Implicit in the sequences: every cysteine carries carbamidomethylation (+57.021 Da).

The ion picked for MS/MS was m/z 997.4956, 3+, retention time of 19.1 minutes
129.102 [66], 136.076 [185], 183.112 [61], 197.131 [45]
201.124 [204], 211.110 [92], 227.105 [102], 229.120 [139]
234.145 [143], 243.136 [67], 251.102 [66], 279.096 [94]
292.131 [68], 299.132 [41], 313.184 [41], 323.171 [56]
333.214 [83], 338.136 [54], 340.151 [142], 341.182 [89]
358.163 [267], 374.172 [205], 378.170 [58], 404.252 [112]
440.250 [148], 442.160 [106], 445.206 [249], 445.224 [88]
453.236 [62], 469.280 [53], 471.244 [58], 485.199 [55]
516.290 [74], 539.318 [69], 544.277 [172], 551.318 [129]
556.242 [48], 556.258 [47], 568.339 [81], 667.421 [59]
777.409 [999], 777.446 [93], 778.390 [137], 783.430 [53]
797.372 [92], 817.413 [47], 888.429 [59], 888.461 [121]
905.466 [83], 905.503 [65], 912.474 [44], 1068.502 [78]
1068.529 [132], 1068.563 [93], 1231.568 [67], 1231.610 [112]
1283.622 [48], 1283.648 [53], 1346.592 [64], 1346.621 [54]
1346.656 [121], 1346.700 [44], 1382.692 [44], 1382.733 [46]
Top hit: EVEIENTKPGSVVVYDYYQPEFAVSK, firm, 99%
Molecular formula: C137H204N30O45
Cleavages seen: 14 of 25
Matched peaks: 129.102 -> y1-H2O; 136.076 -> Imm-Y; 201.124 -> a2; 211.110 -> b2-H2O; 227.105 -> internal PE; 229.120 -> b2; 234.145 -> y2; 243.136 -> internal EI; 251.102 -> internal YD-CO; 279.096 -> internal YD; 292.131 -> internal YQ; 333.214 -> y3; 340.151 -> b3-H2O; 341.182 -> internal PGSV; 358.163 -> b3; 374.172 -> internal PEF; 404.252 -> y4; 440.250 -> internal PGSVV; 442.160 -> internal YDY; 445.206 -> internal PEFA; 453.236 -> y8++; 471.244 -> b4; 539.318 -> internal PGSVVV; 544.277 -> internal PEFAV; 551.318 -> y5; 777.409 -> y7; 797.372 -> b7-H2O; 888.461 -> y8-NH3; 905.466 -> y8; 1068.529 -> y9; 1231.610 -> y10; 1283.648 -> b12; 1346.621 -> y11; 1382.733 -> b13

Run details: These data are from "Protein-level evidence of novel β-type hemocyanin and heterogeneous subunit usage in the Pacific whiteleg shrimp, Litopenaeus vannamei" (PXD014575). Sample source (organism): Penaeus vannamei. Hemolymph hemocyanin dodecamer and hexamer fractions were separated by size-exclusion HPLC, reduced with DTT, alkylated with iodoacetic acid, digested with trypsin and cleaned on Strata-X SPE. Nano C18 LC was run on a TripleTOF 5600 in positive data-dependent acquisition mode. Experimental condition: material: hemolymph. Digestion enzyme: trypsin. For these measurements the instrument was TripleTOF 5600.